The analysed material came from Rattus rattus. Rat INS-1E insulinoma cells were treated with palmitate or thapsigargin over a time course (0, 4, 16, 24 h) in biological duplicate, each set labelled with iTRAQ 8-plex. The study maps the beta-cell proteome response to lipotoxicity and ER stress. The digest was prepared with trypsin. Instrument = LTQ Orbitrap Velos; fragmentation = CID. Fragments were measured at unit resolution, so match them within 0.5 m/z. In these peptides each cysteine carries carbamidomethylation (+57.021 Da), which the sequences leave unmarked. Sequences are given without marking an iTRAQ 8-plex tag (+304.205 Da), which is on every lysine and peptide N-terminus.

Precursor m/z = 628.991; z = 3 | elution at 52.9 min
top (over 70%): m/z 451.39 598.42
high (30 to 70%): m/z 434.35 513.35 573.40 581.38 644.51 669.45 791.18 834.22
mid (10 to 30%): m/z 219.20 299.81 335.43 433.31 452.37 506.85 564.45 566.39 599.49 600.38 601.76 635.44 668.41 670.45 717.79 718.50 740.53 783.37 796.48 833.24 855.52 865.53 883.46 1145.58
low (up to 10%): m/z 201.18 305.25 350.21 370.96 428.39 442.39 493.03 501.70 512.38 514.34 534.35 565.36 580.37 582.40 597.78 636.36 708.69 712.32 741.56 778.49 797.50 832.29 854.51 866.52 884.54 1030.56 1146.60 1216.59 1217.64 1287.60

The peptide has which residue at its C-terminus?
Residue: lysine (K).

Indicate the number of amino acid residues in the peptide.
A total of 11 residues.

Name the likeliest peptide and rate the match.
1. EFSQSFDAAM[+15.9949]K: 0.99

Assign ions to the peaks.
  299.81 y2 2+
  335.43 y3 2+
  370.96 y4 2+
  428.39 y5 2+
  433.31 b5-H2O 2+ or y1-H2O
  434.35 b1
  442.39 b5 2+
  451.39 y1
  452.37 y1 M+1
  493.03 y6-H2O 2+
  501.70 y6 2+
  506.85 b6-H2O 2+
  564.45 b7-H2O 2+
  573.40 b7 2+
  580.37 y2-H2O
  581.38 b2
  582.40 b2 M+1
  598.42 y2
  599.49 y2 M+1
  635.44 b9-H2O 2+
  644.51 b9 2+
  668.41 b3
  669.45 y3
  670.45 y3 M+1
  740.53 y4
  741.56 y4 M+1
  778.49 b4-H2O
  796.48 b4
  797.50 b4 M+1
  855.52 y5
  865.53 b5-H2O
  883.46 b5
  884.54 b5 M+1
  1030.56 b6
  1145.58 b7
  1146.60 b7 M+1
  1216.59 b8
  1287.60 b9

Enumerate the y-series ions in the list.
y1, y2, y3, y4, y5 and y6.

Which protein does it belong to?
Ubiquitin carboxyl-terminal hydrolase (Uchl5, A6ICP4, Rattus norvegicus), residues 116 to 126.